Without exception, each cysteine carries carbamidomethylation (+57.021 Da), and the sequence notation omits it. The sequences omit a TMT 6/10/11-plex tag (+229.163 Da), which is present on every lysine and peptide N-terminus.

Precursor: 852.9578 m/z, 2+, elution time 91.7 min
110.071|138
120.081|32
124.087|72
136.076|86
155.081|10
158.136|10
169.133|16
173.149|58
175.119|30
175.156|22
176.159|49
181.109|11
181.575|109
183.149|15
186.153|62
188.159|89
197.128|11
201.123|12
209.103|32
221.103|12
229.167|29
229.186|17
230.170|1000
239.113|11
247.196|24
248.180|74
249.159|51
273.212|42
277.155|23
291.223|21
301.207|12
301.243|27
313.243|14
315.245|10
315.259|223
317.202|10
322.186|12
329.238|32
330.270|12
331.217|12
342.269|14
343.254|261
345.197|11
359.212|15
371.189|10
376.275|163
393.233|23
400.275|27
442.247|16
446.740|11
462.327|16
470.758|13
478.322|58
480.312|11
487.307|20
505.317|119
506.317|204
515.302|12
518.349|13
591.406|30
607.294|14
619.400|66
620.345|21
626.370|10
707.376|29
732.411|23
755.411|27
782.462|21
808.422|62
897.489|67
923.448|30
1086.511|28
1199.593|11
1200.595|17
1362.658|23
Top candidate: IYLYDTSDEK
Assignment confidence: confident, 99%
Competing matches: -
Modifications: only the fixed ones | Formula: C72[13C]8H123N13[15N]2O25 | Calculated monoisotopic mass: 1703.9024 Da | Error: -0.8 ppm | Intensity explained: 63% | Bond coverage: 9 of 9 | Organism: Mus musculus | Neutral mass: 1703.901 Da | Order taken from the database: none
Labelled peaks: whole tag = 230.170 | b1 = 343.254 | a1 = 315.259 | b2 = 506.317 | y1 = 376.275 | y2 = 505.317 | Imm-Y = 136.076 | b5 = 897.489 | b3 = 619.400 | y5 = 808.422 | a2 = 478.322 | y6 = 923.448 | a3 = 591.406 | y4 = 707.376 | y7 = 1086.511 | y9 = 1362.658 | y3 = 620.345 | b4 = 782.462 | y2-H2O = 487.307 | b8 = 1200.595 | y8 = 1199.593

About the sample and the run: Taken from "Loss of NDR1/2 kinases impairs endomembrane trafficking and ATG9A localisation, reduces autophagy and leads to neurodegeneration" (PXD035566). Source organism: Mus musculus. Sample details: strain: C57BL/6J background; material: hippocampus; time: postnatal day 20; extract: total proteome (phospho-enrichment flow-through), high-pH reversed-phase fraction; tmt mix: 5 control and 5 Ndr1/2 double knockout hippocampi; fraction: high-pH fraction 4. The protease used was trypsin. Recorded with HCD fragmentation (instrument: Orbitrap Eclipse).